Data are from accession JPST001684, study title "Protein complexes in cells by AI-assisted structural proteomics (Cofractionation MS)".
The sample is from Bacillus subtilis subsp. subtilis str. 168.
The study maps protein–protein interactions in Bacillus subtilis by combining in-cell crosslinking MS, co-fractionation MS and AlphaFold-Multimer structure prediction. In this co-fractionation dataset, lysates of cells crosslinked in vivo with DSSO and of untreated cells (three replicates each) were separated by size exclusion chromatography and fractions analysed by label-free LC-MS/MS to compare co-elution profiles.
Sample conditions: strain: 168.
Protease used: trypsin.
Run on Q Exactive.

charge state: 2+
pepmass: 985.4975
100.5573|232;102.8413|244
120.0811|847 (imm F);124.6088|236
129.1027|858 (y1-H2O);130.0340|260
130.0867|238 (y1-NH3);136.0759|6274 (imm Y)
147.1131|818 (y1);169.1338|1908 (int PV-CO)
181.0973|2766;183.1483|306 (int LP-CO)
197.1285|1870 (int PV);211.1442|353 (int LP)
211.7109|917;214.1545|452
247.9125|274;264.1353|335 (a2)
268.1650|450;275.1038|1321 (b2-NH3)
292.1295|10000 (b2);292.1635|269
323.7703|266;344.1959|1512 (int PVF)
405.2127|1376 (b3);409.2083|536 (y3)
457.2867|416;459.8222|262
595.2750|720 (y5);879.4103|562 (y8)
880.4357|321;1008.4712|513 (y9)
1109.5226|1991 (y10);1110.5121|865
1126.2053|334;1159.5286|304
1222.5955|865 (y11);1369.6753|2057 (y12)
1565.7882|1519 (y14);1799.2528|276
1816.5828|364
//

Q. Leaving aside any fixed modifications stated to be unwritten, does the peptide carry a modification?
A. No, there is none to report.

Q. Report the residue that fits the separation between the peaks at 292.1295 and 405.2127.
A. The difference is 113.0832, which corresponds to leucine or isoleucine (L/I), residue mass 113.0841.

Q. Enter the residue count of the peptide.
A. It has 17 residues.

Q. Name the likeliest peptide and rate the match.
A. YQLPVFITENGLGEFDK
Certainty: 99%